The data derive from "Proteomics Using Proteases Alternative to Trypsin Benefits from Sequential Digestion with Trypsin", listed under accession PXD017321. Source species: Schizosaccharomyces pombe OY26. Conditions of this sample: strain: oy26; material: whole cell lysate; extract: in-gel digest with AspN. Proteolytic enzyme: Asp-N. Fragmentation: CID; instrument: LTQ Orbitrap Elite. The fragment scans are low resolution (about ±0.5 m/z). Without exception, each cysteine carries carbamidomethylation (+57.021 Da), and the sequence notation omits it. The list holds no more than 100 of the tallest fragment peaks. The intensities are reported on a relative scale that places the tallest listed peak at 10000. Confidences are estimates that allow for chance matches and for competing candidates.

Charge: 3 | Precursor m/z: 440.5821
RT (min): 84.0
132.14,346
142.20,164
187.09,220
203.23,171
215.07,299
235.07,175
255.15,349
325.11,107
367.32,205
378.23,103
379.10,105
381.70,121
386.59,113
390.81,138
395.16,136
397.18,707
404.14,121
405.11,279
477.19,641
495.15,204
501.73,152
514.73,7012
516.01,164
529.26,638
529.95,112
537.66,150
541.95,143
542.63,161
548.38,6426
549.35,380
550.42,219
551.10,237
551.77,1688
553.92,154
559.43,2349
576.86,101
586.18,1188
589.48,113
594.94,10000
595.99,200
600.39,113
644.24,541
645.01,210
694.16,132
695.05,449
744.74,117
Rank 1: DFGRIKGLTEAL, probability 0.90
Modified residues: none
Formula: C59H98N16O18
Calculated mass: 1318.7245 Da
Precursor mass error: -0.0 ppm
Stretches of unproven order: D1-E10
Peak identities: 132.14 y1 | 559.43 b10++ | 594.94 b11++ | 586.18 b11-H2O++ or b11-NH3++